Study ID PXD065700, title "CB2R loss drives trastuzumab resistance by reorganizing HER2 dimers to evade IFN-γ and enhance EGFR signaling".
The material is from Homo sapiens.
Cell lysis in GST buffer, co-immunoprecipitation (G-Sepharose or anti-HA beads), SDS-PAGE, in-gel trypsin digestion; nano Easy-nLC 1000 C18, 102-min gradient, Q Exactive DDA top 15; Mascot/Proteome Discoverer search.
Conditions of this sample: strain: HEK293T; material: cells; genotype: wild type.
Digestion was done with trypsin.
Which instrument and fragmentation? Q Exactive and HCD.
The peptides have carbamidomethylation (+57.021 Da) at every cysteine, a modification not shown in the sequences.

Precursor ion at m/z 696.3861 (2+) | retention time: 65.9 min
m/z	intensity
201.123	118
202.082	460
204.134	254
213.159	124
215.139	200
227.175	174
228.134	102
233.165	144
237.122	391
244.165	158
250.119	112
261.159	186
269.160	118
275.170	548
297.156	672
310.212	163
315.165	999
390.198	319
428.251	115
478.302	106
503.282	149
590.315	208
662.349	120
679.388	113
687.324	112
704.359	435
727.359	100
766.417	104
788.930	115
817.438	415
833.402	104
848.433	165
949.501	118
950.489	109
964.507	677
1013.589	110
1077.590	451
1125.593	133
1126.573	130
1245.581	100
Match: unidentified